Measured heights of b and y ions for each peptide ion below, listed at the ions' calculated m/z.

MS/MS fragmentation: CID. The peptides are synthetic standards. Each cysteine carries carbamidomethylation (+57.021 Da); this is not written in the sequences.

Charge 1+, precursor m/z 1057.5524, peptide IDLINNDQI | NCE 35
> (342.202 : 136) "b3"
> (375.187 : 25) "y3"
> (455.286 : 276) "b4"
> (489.230 : 50) "y4"
> (569.329 : 242) "b5"
> (603.273 : 747) "y5"
> (683.372 : 370) "b6"
> (716.357 : 276) "y6"
> (798.399 : 879) "b7"
> (829.441 : 325) "y7"
> (926.458 : 999) "b8"
> (944.468 : 165) "y8"

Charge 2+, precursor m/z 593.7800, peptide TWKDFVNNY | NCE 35
> (182.081 : 110) "y1"
> (266.132 : 7) "b4(2+)"
> (288.134 : 620) "b2"
> (296.124 : 250) "y2"
> (339.666 : 6) "b5(2+)"
> (389.200 : 6) "b6(2+)"
> (410.167 : 476) "y3"
> (416.229 : 112) "b3"
> (446.222 : 68) "b7(2+)"
> (450.217 : 8) "y7(2+)"
> (503.243 : 542) "b8(2+)"
> (509.235 : 172) "y4"
> (531.256 : 110) "b4"
> (543.256 : 55) "y8(2+)"
> (656.304 : 68) "y5"
> (678.325 : 292) "b5"
> (771.331 : 235) "y6"
> (777.393 : 867) "b6"
> (891.436 : 382) "b7"
> (899.426 : 999) "y7"
> (1005.479 : 233) "b8"
> (1085.505 : 12) "y8"

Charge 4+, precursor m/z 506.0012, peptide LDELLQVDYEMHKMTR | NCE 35
> (175.119 : 4) "y1"
> (204.107 : 2) "y3(2+)"
> (229.118 : 79) "b2"
> (268.155 : 2) "y4(2+)"
> (268.472 : 2) "y6(3+)"
> (276.167 : 3) "y2"
> (336.684 : 4) "y5(2+)"
> (358.161 : 74) "b3"
> (365.841 : 20) "y8(3+)"
> (402.204 : 23) "y6(2+)"
> (404.183 : 64) "y9(3+)"
> (407.207 : 14) "y3"
> (466.726 : 20) "y7(2+)"
> (471.245 : 191) "b4"
> (517.587 : 90) "y12(3+)"
> (535.302 : 8) "y4"
> (548.257 : 232) "y8(2+)"
> (555.281 : 78) "y13(3+)"
> (582.613 : 9) "b14(3+)"
> (584.329 : 221) "b5"
> (605.771 : 858) "y9(2+)"
> (616.295 : 25) "b15(3+)"
> (636.638 : 201) "y15(3+)"
> (655.305 : 999) "y10(2+)"
> (672.361 : 14) "y5"
> (712.388 : 236) "b6"
> (719.334 : 171) "y11(2+)"
> (743.848 : 7) "b12(2+)"
> (775.876 : 32) "y12(2+)"
> (803.401 : 2) "y6"
> (811.456 : 10) "b7"
> (832.418 : 10) "y13(2+)"
> (926.483 : 5) "b8"
> (932.444 : 1) "y7"
> (954.453 : 2) "y15(2+)"
> (1218.589 : 1) "b10"

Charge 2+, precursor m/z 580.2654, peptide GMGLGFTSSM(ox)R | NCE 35
> (175.119 : 38) "y1"
> (189.069 : 37) "b2"
> (246.091 : 164) "b3"
> (299.137 : 4) "y5(2+)"
> (322.154 : 37) "y2"
> (359.175 : 153) "b4"
> (372.671 : 16) "y6(2+)"
> (401.182 : 23) "y7(2+)"
> (409.186 : 123) "y3"
> (416.196 : 101) "b5"
> (457.724 : 90) "y8(2+)"
> (486.234 : 376) "y9(2+)"
> (496.218 : 296) "y4"
> (563.265 : 352) "b6"
> (597.266 : 564) "y5"
> (664.312 : 67) "b7"
> (744.334 : 325) "y6"
> (751.344 : 52) "b8"
> (801.356 : 999) "y7"
> (838.376 : 14) "b9"
> (914.440 : 50) "y8"
> (971.461 : 106) "y9"
> (985.412 : 33) "b10"

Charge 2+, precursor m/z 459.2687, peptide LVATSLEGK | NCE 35
> (147.113 : 1) "y1"
> (204.134 : 23) "y2"
> (213.160 : 376) "b2"
> (267.150 : 1) "y5(2+)"
> (284.197 : 54) "b3"
> (317.674 : 1) "y6(2+)"
> (333.177 : 13) "y3"
> (353.193 : 8) "y7(2+)"
> (385.245 : 26) "b4"
> (402.727 : 18) "y8(2+)"
> (446.261 : 22) "y4"
> (472.277 : 7) "b5"
> (533.293 : 56) "y5"
> (585.361 : 9) "b6"
> (634.341 : 125) "y6"
> (705.378 : 999) "y7"
> (714.403 : 20) "b7"
> (771.425 : 3) "b8"
> (804.446 : 29) "y8"

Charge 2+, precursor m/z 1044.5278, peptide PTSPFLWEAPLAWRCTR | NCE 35
> (383.193 : 21) "b4"
> (436.197 : 115) "y3"
> (530.261 : 69) "b5"
> (530.279 : 69) "y8(2+)"
> (565.798 : 240) "y9(2+)"
> (592.298 : 30) "y4"
> (630.319 : 27) "y10(2+)"
> (643.345 : 131) "b6"
> (723.359 : 170) "y11(2+)"
> (778.378 : 56) "y5"
> (779.901 : 95) "y12(2+)"
> (826.933 : 41) "b14(2+)"
> (829.424 : 104) "b7"
> (849.415 : 84) "y6"
> (853.435 : 74) "y13(2+)"
> (901.962 : 435) "y14(2+)"
> (906.948 : 26) "b15(2+)"
> (957.472 : 78) "b16(2+)"
> (958.467 : 345) "b8"
> (962.499 : 40) "y7"
> (996.001 : 99) "y16(2+)"
> (1029.504 : 377) "b9"
> (1059.552 : 153) "y8"
> (1126.557 : 21) "b10"
> (1130.589 : 999) "y9"
> (1239.641 : 30) "b11"
> (1259.631 : 119) "y10"
> (1310.678 : 41) "b12"
> (1445.711 : 108) "y11"
> (1496.757 : 17) "b13"
> (1558.795 : 20) "y12"
> (1652.858 : 66) "b14"
> (1705.863 : 7) "y13"
> (1802.916 : 7) "y14"
> (1812.889 : 18) "b15"
> (1889.948 : 7) "y15"
> (1913.937 : 61) "b16"
> (1990.996 : 1) "y16"

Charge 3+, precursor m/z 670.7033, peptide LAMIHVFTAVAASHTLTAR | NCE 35
> (246.156 : 13) "y2"
> (281.171 : 1) "y5(2+)"
> (316.169 : 82) "b3"
> (333.194 : 2) "b6(2+)"
> (347.204 : 22) "y3"
> (349.701 : 91) "y6(2+)"
> (393.217 : 34) "y7(2+)"
> (428.735 : 32) "y8(2+)"
> (429.253 : 39) "b4"
> (457.252 : 6) "b8(2+)"
> (460.288 : 67) "y4"
> (464.254 : 54) "y9(2+)"
> (492.770 : 19) "b9(2+)"
> (513.788 : 41) "y10(2+)"
> (542.305 : 48) "b10(2+)"
> (549.307 : 54) "y11(2+)"
> (561.336 : 187) "y5"
> (566.312 : 150) "b5"
> (577.823 : 42) "b11(2+)"
> (599.831 : 92) "y12(2+)"
> (613.342 : 27) "b12(2+)"
> (665.380 : 29) "b6"
> (698.394 : 285) "y6"
> (722.899 : 420) "y14(2+)"
> (725.387 : 47) "b14(2+)"
> (775.911 : 28) "b15(2+)"
> (785.426 : 256) "y7"
> (791.428 : 999) "y15(2+)"
> (812.449 : 29) "b7"
> (832.453 : 17) "b16(2+)"
> (847.970 : 224) "y16(2+)"
> (856.464 : 175) "y8"
> (882.977 : 9) "b17(2+)"
> (913.491 : 227) "y17(2+)"
> (913.496 : 227) "b8"
> (918.495 : 15) "b18(2+)"
> (927.501 : 183) "y9"
> (949.009 : 19) "y18(2+)"
> (984.534 : 66) "b9"
> (1026.569 : 43) "y10"
> (1083.602 : 52) "b10"
> (1097.606 : 27) "y11"
> (1154.639 : 32) "b11"
> (1198.654 : 28) "y12"
> (1225.676 : 23) "b12"
> (1312.708 : 33) "b13"
> (1345.722 : 47) "y13"
> (1444.791 : 2) "y14"
> (1550.815 : 1) "b15"
> (1581.850 : 1) "y15"

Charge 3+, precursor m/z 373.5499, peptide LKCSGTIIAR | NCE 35
> (121.597 : 1) "b2(2+)"
> (123.582 : 1) "y2(2+)"
> (175.119 : 30) "y1"
> (180.124 : 102) "y3(2+)"
> (201.612 : 3) "b3(2+)"
> (236.666 : 137) "y4(2+)"
> (242.186 : 54) "b2"
> (245.128 : 6) "b4(2+)"
> (246.156 : 377) "y2"
> (273.639 : 10) "b5(2+)"
> (287.190 : 28) "y5(2+)"
> (315.700 : 46) "y6(2+)"
> (324.163 : 50) "b6(2+)"
> (359.216 : 999) "y7(2+)"
> (359.240 : 999) "y3"
> (380.705 : 94) "b7(2+)"
> (402.217 : 9) "b3"
> (437.247 : 56) "b8(2+)"
> (439.232 : 48) "y8(2+)"
> (472.324 : 166) "y4"
> (489.249 : 10) "b4"
> (503.279 : 39) "y9(2+)"
> (546.270 : 28) "b5"
> (573.372 : 14) "y5"
> (630.393 : 29) "y6"
> (647.318 : 125) "b6"
> (717.425 : 1) "y7"
> (760.402 : 53) "b7"
> (873.486 : 1) "b8"
> (877.456 : 1) "y8"

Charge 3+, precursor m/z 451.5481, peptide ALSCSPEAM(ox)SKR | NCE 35
> (152.111 : 1) "y2(2+)"
> (175.119 : 6) "y1"
> (185.128 : 77) "b2"
> (195.627 : 1) "y3(2+)"
> (269.144 : 2) "y4(2+)"
> (272.160 : 14) "b3"
> (303.214 : 1) "y2"
> (304.663 : 42) "y5(2+)"
> (369.184 : 12) "y6(2+)"
> (390.246 : 82) "y3"
> (417.711 : 42) "y7(2+)"
> (432.191 : 14) "b4"
> (461.227 : 42) "y8(2+)"
> (519.223 : 3) "b5"
> (537.281 : 3) "y4"
> (541.242 : 83) "y9(2+)"
> (584.758 : 999) "y10(2+)"
> (589.763 : 8) "b11(2+)"
> (608.318 : 7) "y5"
> (616.276 : 1) "b6"
> (641.300 : 12) "y11(2+)"
> (737.361 : 1) "y6"
> (745.319 : 3) "b7"
> (816.356 : 1) "b8"
> (834.414 : 1) "y7"
> (921.446 : 1) "y8"

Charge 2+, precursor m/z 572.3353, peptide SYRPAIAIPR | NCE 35
> (175.119 : 28) "y1"
> (251.103 : 34) "b2"
> (272.172 : 75) "y2"
> (285.192 : 2) "y5(2+)"
> (288.150 : 5) "b5(2+)"
> (369.237 : 26) "y7(2+)"
> (380.211 : 21) "b7(2+)"
> (385.256 : 26) "y3"
> (407.204 : 260) "b3"
> (436.753 : 4) "b8(2+)"
> (447.288 : 42) "y8(2+)"
> (456.293 : 78) "y4"
> (485.279 : 2) "b9(2+)"
> (504.257 : 3) "b4"
> (528.819 : 18) "y9(2+)"
> (569.377 : 1) "y5"
> (575.294 : 3) "b5"
> (640.414 : 40) "y6"
> (688.378 : 26) "b6"
> (737.467 : 999) "y7"
> (759.415 : 127) "b7"
> (872.499 : 317) "b8"
> (893.568 : 1) "y8"
> (969.552 : 51) "b9"
> (1056.631 : 1) "y9"